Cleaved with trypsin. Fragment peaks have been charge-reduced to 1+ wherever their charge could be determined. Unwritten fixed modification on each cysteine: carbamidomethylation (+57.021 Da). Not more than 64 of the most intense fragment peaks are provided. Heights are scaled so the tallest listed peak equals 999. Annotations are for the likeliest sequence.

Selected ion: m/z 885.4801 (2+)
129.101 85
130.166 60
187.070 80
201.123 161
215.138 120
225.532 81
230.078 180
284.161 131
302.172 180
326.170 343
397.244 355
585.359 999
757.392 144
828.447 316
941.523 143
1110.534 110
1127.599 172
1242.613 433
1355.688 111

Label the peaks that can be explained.
y5 = 585.359 | y8 +AGD = 828.447 | y9 +L = 941.523 | y11 +GE = 1127.599 | y12 +D = 1242.613 | y13 +L = 1355.688 | b2 +SL = 201.123 | b3 +T = 302.172 | y1-H2O = 129.101 | b3-H2O = 284.161 | b4-H2O = 397.244 | internal GE = 187.070 | internal LT = 215.138 | internal DPL = 326.170

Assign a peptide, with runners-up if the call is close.
1. SLTLLDGELAGDPLDLK (99%)

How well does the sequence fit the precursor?
The calculated m/z comes out at 885.4802, for an error of -0.1 ppm.